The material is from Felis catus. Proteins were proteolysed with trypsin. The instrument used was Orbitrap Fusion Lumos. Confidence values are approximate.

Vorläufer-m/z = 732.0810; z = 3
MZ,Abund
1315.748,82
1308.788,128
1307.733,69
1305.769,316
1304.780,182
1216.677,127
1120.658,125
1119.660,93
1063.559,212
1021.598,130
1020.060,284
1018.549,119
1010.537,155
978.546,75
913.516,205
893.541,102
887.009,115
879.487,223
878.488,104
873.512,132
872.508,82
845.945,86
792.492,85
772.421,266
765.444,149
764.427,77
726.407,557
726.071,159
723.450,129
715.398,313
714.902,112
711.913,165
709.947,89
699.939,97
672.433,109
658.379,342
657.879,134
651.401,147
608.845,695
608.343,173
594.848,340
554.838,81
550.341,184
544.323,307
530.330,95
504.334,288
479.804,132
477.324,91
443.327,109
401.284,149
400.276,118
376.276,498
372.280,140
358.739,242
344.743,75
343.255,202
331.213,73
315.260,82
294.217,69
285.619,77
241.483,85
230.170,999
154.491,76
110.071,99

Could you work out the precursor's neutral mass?
By the relation M = (m/z − 1.00728) × 3, M is 2193.221 Da.

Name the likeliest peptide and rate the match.
- (+229.16)-K(+229.16)ELEEEVNNFQK(+229.16) | confident

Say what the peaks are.
230.17 tag ion, 294.22 b1^2, 358.74 b2^2, 376.28 y1, 479.80 b4^2, 504.33 y2, 544.32 b5^2, 608.85 b6^2, 651.40 y3, 658.38 b7^2, 715.40 b8^2, 726.07 precursor-H2O^3, 726.41 precursor-NH3^3, 765.44 y4, 772.42 b9^2, 879.49 y5, 978.55 y6, 1216.68 b6, 1315.75 b7